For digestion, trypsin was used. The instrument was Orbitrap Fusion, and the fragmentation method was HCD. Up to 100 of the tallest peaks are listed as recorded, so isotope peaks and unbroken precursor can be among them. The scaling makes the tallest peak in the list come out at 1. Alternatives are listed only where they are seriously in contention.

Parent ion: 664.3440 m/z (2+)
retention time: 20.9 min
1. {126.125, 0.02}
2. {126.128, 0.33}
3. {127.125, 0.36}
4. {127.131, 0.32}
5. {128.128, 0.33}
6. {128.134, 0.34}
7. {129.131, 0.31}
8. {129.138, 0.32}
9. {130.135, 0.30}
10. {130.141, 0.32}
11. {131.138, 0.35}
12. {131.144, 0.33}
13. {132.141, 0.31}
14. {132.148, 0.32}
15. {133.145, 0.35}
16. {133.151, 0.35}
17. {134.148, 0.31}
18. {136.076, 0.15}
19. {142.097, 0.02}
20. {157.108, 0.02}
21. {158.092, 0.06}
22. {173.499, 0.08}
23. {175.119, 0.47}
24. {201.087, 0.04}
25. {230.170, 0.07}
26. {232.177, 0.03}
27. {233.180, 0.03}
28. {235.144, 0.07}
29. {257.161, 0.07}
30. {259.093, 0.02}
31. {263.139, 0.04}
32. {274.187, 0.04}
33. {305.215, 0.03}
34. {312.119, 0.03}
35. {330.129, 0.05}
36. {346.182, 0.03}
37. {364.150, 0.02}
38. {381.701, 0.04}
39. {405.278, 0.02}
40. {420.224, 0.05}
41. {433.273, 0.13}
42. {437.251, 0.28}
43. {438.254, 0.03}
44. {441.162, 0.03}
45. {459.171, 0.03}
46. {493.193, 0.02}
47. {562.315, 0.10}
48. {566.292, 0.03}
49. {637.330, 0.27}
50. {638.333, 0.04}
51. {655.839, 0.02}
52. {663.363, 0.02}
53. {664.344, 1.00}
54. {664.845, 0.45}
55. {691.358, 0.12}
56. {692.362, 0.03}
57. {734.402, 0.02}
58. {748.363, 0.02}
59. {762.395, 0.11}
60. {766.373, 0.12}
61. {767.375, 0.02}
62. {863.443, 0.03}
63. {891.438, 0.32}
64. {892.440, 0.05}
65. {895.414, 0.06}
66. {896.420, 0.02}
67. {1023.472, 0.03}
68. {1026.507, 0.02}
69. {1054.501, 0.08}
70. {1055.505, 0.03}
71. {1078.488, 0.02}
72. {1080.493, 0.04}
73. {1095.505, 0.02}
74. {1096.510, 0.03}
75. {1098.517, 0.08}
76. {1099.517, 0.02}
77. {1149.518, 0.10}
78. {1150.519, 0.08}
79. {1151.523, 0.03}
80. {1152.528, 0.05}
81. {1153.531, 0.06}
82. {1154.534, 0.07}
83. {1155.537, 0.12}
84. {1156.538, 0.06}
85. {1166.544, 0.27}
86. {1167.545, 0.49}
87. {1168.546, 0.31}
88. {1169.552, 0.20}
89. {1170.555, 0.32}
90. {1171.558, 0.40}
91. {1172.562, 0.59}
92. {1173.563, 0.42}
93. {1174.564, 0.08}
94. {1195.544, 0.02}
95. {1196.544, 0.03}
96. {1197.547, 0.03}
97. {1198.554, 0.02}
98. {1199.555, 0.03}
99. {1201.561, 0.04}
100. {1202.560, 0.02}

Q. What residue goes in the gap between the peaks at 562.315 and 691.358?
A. A difference of 129.043 is observed; it matches glutamate (E), residue mass 129.043.

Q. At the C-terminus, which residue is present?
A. Arginine [R].

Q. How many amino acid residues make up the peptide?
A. A total of 8 residues.

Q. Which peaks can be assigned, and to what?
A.
m/z 175.119: y1
m/z 274.187: y2
m/z 437.251: y3
m/z 566.292: y4
m/z 637.330: y5
m/z 766.373: y6
m/z 895.414: y7
m/z 433.273: b1
m/z 562.315: b2
m/z 691.358: b3
m/z 762.395: b4
m/z 891.438: b5
m/z 1054.501: b6
m/z 157.108: y1-H2O
m/z 158.092: y1-NH3
m/z 257.161: y2-NH3
m/z 420.224: y3-NH3
m/z 748.363: y6-H2O
m/z 405.278: a1
m/z 734.402: a4
m/z 863.443: a5
m/z 1026.507: a6
m/z 664.344: precursor^2+
m/z 312.119: internal-EEA-H2O
m/z 330.129: internal-EEA
m/z 364.150: internal-AEY
m/z 459.171: internal-EEAE
m/z 493.193: internal-EAEY
m/z 136.076: Y immonium
m/z 305.215: whole tag
m/z 126.125: reporter
m/z 126.128: reporter
m/z 127.125: reporter
m/z 127.131: reporter
m/z 128.128: reporter
m/z 128.134: reporter
m/z 129.131: reporter
m/z 129.138: reporter
m/z 130.135: reporter
m/z 130.141: reporter
m/z 131.138: reporter
m/z 131.144: reporter
m/z 132.141: reporter
m/z 132.148: reporter
m/z 133.145: reporter
m/z 133.151: reporter
m/z 134.148: reporter
m/z 438.254: y3 iso1
m/z 638.333: y5 iso1
m/z 664.845: precursor^2+ iso1
m/z 692.362: b3 iso1
m/z 767.375: y6 iso1
m/z 892.440: b5 iso1
m/z 896.420: y7 iso1
m/z 1055.505: b6 iso1

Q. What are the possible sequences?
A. (tmtpro)-QEEAEYVR
P(correct): 0.99

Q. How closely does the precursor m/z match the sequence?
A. Calculation gives m/z 664.3443, hence an error of -0.4 ppm.